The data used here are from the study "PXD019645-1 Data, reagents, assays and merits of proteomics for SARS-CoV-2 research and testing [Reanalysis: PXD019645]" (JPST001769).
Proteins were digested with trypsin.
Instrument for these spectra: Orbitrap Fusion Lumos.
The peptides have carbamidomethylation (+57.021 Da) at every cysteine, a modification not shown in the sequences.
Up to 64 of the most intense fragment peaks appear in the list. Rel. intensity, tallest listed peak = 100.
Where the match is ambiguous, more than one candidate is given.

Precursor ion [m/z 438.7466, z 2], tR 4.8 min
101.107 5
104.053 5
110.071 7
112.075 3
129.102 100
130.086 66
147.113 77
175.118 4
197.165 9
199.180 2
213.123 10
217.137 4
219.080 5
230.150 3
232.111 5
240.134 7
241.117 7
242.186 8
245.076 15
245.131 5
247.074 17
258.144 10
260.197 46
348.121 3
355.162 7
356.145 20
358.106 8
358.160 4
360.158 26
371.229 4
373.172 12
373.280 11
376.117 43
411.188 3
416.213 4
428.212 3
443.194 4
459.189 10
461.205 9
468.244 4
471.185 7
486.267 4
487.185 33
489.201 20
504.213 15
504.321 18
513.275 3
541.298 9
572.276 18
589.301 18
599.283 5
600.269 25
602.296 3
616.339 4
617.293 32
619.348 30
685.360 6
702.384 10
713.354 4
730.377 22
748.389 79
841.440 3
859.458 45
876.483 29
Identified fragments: {"a1": 101.11, "immonium M": 104.05, "y1-H2O": 129.10, "y1-NH3": 130.09, "y1": 147.11, "internal-ML-CO": 217.14, "internal-DM-CO": 219.08, "a2": 230.15, "b2-H2O": 240.13, "b2-NH3": 241.12, "y2-H2O": 242.19, "internal-ED": 245.08, "internal-ML": 245.13, "internal-DM": 247.07, "b2": 258.14, "y2": 260.20, "b3-H2O": 355.16, "b3-NH3": 356.15, "internal-EDM-H2O": 358.11, "internal-DML": 360.16, "b3": 373.17, "y3": 373.28, "internal-EDM": 376.12, "b4-NH3": 487.19, "internal-EDML": 489.20, "b4": 504.21, "y4": 504.32, "a5": 589.30, "b5-H2O": 599.28, "b5-NH3": 600.27, "b5": 617.29, "y5": 619.35, "a6": 702.38, "b6-NH3": 713.35, "b6": 730.38, "y6": 748.39, "precursor": 876.48}
Candidate peptides:
* KEDMLLK	99%
Theoretical neutral mass: 875.4786 Da; Precursor mass error: +0.0 ppm; Cleavages seen: 6 of 6; Observed mass: 875.479 Da